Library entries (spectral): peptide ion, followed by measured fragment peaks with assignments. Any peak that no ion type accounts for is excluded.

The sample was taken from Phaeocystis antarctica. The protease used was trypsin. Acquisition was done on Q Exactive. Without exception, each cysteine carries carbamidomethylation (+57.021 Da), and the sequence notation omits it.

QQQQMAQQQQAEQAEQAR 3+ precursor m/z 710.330
    175.118: 30 = y1
    200.103: 21 = int. AQ
    239.114: 25 = b2-H2O
    240.098: 81 = b2-NH3
    246.156: 16 = y2
    257.124: 80 = b2
    311.135: 21 = int. QAE-H2O
    328.160: 8 = int. AQQ
    329.145: 8 = int. QAE
    367.172: 16 = b3-H2O
    368.156: 52 = b3-NH3
    374.216: 32 = y3
    385.184: 32 = b3
    459.205: 7 = int. QQMA
    495.232: 20 = b4-H2O
    496.216: 52 = b4-NH3
    503.255: 28 = y4
    513.240: 26 = b4
    570.772: 7 = y10-H2O²⁺
    574.296: 49 = y5
    626.274: 22 = b5-H2O
    627.258: 40 = b5-NH3
    644.280: 21 = b5
    685.329: 7 = y6-NH3
    697.297: 8 = b6-H2O
    698.297: 20 = b6-NH3
    702.356: 56 = y6
    715.313: 28 = b6
    831.396: 73 = y7
    843.372: 21 = b7
    884.427: 7 = y8-H2O
    902.431: 100 = y8
    1012.476: 8 = y9-H2O
    1013.470: 17 = y9-NH3
    1030.492: 51 = y9
    1158.554: 17 = y10
    1159.554: 18 = y10 iso1
Confidence in the match: 0.99

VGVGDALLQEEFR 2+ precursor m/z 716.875
    101.072: 13 = imm Q
    102.056: 15 = imm E
    120.081: 100 = imm F
    129.103: 51 = a2
    157.098: 15 = b2
    158.093: 10 = y1-NH3
    175.119: 33 = y1
    244.093: 8 = int. GDA
    272.124: 10 = int. VGD
    322.186: 9 = y2
    708.328: 14 = y5
    821.416: 23 = y6
    934.507: 17 = y7
    1005.527: 12 = y8
    1120.562: 5 = y9
    1177.579: 18 = y10
Confidence in the match: 0.99

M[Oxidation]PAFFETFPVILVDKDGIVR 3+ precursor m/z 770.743
    169.096: 13 = int. PA
    169.133: 25 = int. PV-CO
    175.118: 25 = y1
    181.096: 42 = b2-CH4SO
    197.128: 26 = int. PV
    221.127: 7 = int. TF-CO
    227.175: 8 = int. IL
    245.095: 53 = b2
    249.122: 9 = int. TF
    252.133: 28 = b3-CH4SO
    259.107: 15 = int. FE-H2O
    267.148: 14 = int. FF-CO
    274.186: 7 = y2
    277.117: 27 = int. FE
    295.142: 12 = int. FF
    298.120: 7 = b3-H2O
    310.210: 18 = int. PVI
    316.131: 41 = b3
    316.165: 10 = int. PAF
    360.155: 21 = int. FET-H2O
    378.166: 12 = int. FET
    399.199: 12 = b4-CH4SO
    401.721: 7 = y7²⁺
    423.295: 8 = int. PVIL
    444.291: 85 = y4
    507.797: 15 = y9²⁺
    559.319: 26 = y5
    564.341: 15 = y10²⁺
    592.275: 9 = int. PAFFE
    662.400: 55 = y12²⁺
    675.307: 7 = b6-CH4SO
    687.412: 59 = y6
    735.937: 15 = y13²⁺
    739.304: 7 = b6
    776.357: 11 = b7-CH4SO
    802.438: 68 = y7
    840.356: 13 = b7
    850.981: 13 = y15²⁺
    901.507: 66 = y8
    923.422: 10 = b8-CH4SO
    924.511: 8 = y16²⁺
    969.415: 20 = b8-H2O
    987.421: 22 = b8
    998.044: 8 = y17²⁺
    1014.591: 75 = y9
    1127.673: 45 = y10
    1183.548: 10 = b10
    1226.744: 13 = y11
    1323.794: 100 = y12
    1470.862: 8 = y13
Confidence in the match: 0.99

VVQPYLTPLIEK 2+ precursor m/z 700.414
    101.071: 91 = imm Q
    102.055: 28 = imm E
    129.102: 100 = y1-H2O
    130.086: 29 = y1-NH3
    136.075: 77 = imm Y
    147.113: 34 = y1
    171.149: 55 = a2
    199.144: 35 = b2
    258.144: 15 = y2-H2O
    299.207: 16 = a3
    327.202: 17 = b3
    592.338: 22 = y10-H2O²⁺
    599.376: 42 = y5
    813.502: 13 = y7
    976.566: 14 = y8
    1073.624: 42 = y9
Confidence in the match: 0.99

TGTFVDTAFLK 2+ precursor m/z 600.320
    84.081: 21 = imm K-NH3
    86.097: 100 = imm L/I
    120.081: 31 = imm F
    129.102: 23 = y1-H2O
    130.086: 12 = y1-NH3
    131.081: 10 = a2
    147.113: 17 = y1
    159.076: 20 = b2
    242.113: 10 = b3-H2O
    260.122: 7 = b3
    260.196: 7 = y2
    270.108: 4 = int. DTA-H2O
    288.119: 2 = int. DTA
    390.234: 5 = y3-NH3
    407.264: 7 = y3
    478.301: 4 = y4
    579.350: 8 = y5
    694.376: 15 = y6
    793.443: 16 = y7
    940.517: 6 = y8
Confidence in the match: 0.99